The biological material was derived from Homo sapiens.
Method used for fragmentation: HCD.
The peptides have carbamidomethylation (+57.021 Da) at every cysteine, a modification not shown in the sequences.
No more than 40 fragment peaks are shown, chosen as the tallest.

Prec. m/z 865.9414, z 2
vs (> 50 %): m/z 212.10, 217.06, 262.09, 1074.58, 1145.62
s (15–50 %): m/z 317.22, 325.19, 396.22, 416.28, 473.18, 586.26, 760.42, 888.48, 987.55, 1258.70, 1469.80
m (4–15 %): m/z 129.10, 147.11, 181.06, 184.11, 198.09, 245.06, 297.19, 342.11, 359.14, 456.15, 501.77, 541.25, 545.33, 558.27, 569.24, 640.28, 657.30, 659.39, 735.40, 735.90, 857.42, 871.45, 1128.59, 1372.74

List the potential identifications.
{"M[+15.9949]NPNIASVQTNEVGLK": 0.99}

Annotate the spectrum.
| m/z | ion |
|---|---|
| 1145.62 | y11 |
| 262.09 | b2 |
| 212.10 | int. NP |
| 1074.58 | y10 |
| 1469.80 | y14 |
| 325.19 | int. PNI |
| 888.48 | y8 |
| 317.22 | y3 |
| 586.26 | b5 |
| 473.18 | b4 |
| 1258.70 | y12 |
| 760.42 | y7 |
| 987.55 | y9 |
| 396.22 | int. PNIA |
| 416.28 | y4 |
| 147.11 | y1 |
| 456.15 | b4-17 |
| 1372.74 | y13 |
| 198.09 | b2-64 |
| 245.06 | b2-17 |
| 129.10 | y1-18 |
| 735.90 | y14(2+) iso1 |
| 558.27 | a5 |
| 735.40 | y14(2+) |
| 871.45 | y8-17 |
| 359.14 | b3 |
| 569.24 | b5-17 |
| 657.30 | b6 |
| 640.28 | b6-17 |
| 1128.59 | y11-17 |
| 857.42 | parent-17(2+) |
| 342.11 | b3-17 |
| 545.33 | y5 |
| 184.11 | int. NP-28 |

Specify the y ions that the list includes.
y1, y3, y4, y5, y7, y8, y9, y10, y11, y12, y13 and y14.